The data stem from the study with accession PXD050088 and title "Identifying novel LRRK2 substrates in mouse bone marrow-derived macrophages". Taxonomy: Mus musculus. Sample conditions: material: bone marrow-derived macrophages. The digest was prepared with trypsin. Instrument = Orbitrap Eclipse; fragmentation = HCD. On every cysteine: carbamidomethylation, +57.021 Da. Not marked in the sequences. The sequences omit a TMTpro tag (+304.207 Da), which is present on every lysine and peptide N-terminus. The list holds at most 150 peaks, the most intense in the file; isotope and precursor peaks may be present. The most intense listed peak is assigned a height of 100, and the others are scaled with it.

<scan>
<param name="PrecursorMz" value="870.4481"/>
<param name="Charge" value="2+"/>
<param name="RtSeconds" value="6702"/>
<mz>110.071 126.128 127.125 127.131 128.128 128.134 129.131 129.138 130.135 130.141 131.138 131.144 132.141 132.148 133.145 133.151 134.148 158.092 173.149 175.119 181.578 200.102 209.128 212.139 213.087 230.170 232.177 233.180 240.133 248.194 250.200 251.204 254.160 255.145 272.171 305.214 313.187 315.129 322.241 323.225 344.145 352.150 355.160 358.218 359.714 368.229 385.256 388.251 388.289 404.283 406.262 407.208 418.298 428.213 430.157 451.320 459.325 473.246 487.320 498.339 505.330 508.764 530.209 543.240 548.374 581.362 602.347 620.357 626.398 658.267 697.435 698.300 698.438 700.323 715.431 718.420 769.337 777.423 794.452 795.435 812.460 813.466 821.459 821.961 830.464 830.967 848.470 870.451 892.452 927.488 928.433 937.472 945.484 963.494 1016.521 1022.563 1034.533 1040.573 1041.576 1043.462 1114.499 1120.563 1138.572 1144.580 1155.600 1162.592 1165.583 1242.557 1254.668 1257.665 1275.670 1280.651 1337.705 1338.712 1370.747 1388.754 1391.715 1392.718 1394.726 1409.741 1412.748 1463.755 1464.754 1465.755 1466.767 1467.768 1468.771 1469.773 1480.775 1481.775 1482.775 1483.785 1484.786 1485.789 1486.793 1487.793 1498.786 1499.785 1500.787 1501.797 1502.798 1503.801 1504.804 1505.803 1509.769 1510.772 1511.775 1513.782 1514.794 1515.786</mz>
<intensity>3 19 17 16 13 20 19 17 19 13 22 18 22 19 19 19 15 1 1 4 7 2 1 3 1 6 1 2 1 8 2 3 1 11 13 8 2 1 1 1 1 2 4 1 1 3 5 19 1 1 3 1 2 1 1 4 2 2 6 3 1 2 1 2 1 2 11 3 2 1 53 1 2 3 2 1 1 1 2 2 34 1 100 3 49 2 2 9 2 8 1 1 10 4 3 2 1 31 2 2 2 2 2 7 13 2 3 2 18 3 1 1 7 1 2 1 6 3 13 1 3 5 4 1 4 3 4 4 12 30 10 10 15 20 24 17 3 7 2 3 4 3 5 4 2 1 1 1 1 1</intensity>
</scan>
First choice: T(ph)VDIDDAQILPR - 99%
Modifications: phosphorylation on T1
Calculated monoisotopic mass: 1738.8827 Da
Mass error: -0.6 ppm
Explained intensity: 67%
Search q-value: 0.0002
From protein: Ral GTPase-activating protein subunit alpha-1 (Ralgapa1, Q6GYP7)
Residues: 753-764
Order taken from the database: none
Peak annotations:
  821.46 prec-H3PO4++
  697.44 y6
  830.46 b5-H3PO4
  812.46 y7
  1040.57 y9
  132.14 tag reporter
  131.14 tag reporter
  128.13 tag reporter
  129.13 tag reporter
  130.14 tag reporter
  132.15 tag reporter
  133.15 tag reporter
  133.15 tag reporter
  126.13 tag reporter
  1254.67 y11
  131.14 tag reporter
  129.14 tag reporter
  127.13 tag reporter
  127.13 tag reporter
  134.15 tag reporter
  1155.60 y10
  272.17 y2
  128.13 tag reporter
  130.14 tag reporter
  602.35 b3-H3PO4
  255.15 y2-NH3
  945.48 b6-H3PO4
  870.45 prec++
  927.49 y8
  305.21 intact tag
  1144.58 b8-H3PO4
  487.32 b2-H3PO4
  385.26 y3
  175.12 y1
  700.32 b3
  821.96 prec-H3PO4++ isotope
  498.34 y4
  1257.67 b9-H3PO4
  1016.52 b7-H3PO4
  368.23 y3-NH3
  200.10 int(AQ)
  626.40 y5
  1043.46 b6
  1370.75 b10-H3PO4
  1022.56 y9-H2O
  698.44 y6 isotope
  313.19 int(AQI)
  1041.58 y9 isotope
  794.45 y7-H2O
  1138.57 y10-NH3
  1114.50 b7
  1242.56 b8
  795.44 y7-NH3
  715.43 b4-H3PO4
  813.47 y7 isotope
  158.09 y1-NH3
  430.16 int(DDAQ)
  428.21 int(DAQI)
  928.43 b5
  254.16 y2-H2O
  315.13 int(DAQ)
  344.15 int(DID)